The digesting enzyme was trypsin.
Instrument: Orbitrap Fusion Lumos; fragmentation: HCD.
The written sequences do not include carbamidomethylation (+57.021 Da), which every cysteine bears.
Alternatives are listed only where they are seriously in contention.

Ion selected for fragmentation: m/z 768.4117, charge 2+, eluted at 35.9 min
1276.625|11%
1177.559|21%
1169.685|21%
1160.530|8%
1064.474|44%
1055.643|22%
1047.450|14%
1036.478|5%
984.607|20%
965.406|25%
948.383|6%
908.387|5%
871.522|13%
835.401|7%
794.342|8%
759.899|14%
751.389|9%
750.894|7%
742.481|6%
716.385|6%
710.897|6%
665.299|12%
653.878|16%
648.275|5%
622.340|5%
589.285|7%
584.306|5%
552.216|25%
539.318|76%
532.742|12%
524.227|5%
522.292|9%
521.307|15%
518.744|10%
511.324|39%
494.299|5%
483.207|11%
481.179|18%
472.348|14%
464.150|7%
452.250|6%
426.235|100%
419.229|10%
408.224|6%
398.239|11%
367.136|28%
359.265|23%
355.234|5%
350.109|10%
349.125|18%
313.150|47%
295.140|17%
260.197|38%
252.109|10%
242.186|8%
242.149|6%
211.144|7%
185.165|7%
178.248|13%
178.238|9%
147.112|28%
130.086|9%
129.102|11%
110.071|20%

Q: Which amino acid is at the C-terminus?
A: Lysine, i.e. K.

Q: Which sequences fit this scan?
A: DNHNALENGVIVLK
Certainty: very high

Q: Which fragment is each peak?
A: 147.112 is y1 | 260.197 is y2 | 359.265 is y3 | 472.348 is y4 | 742.481 is y7 | 871.522 is y8 | 984.607 is y9 | 1055.643 is y10 | 1169.685 is y11 | 653.878 is y12++ | 710.897 is y13++ | 367.136 is b3 | 481.179 is b4 | 552.216 is b5 | 665.299 is b6 | 794.342 is b7 | 908.387 is b8 | 965.406 is b9 | 483.207 is b9++ | 1064.474 is b10 | 532.742 is b10++ | 1177.559 is b11 | 589.285 is b11++ | 1276.625 is b12 | 129.102 is y1-H2O | 130.086 is y1-NH3 | 242.186 is y2-H2O | 349.125 is b3-H2O | 350.109 is b3-NH3 | 464.150 is b4-NH3 | 648.275 is b6-NH3 | 948.383 is b9-NH3 | 1047.450 is b10-NH3 | 524.227 is b10-NH3++ | 1160.530 is b11-NH3 | 1036.478 is a10 | 759.899 is precursor-NH3++ | 252.109 is internal-NH | 110.071 is imm. H